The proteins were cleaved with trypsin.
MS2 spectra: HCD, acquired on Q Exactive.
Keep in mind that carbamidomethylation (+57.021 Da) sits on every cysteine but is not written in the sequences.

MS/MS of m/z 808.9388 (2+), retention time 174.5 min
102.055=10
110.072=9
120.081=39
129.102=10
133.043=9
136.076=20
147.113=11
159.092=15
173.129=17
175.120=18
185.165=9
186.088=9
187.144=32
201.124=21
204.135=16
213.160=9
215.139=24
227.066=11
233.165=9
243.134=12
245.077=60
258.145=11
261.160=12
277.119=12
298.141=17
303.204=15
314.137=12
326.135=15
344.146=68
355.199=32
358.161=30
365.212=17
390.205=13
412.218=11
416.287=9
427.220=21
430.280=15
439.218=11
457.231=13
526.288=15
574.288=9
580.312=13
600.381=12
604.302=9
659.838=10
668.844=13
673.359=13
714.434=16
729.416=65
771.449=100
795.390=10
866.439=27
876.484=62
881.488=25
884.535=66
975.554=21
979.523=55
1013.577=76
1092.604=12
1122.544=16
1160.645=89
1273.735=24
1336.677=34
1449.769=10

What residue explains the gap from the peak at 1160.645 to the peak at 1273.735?
The gap is 113.090, which matches leucine or isoleucine (L/I), residue mass 113.084.

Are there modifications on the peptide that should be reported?
Negative.

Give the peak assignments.
175.120: y1+, 430.280: y4+, 600.381: y6+, 714.434: y7+, 771.449: y8+, 884.535: y9+, 1013.577: y10+, 1160.645: y11+, 1273.735: y12+, 245.077: b2+, 344.146: b3+, 457.231: b4+, 604.302: b5+, 227.066: b2-H2O+, 326.135: b3-H2O+, 439.218: b4-H2O+, 102.055: a1+, 185.165: int(VL-CO), 213.160: int(VL), 215.139: int(EL-CO), 233.165: int(LF-CO), 243.134: int(EL), 261.160: int(LF), 277.119: int(FE), 390.205: int(LFE), 120.081: immonium F

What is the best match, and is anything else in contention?
EDVLFELGNGIAALR, probability 99%

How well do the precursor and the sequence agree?
Computed m/z 808.9358, giving +3.8 ppm error.

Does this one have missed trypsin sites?
The peptide contains none.

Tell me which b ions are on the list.
b2, b3, b4 and b5.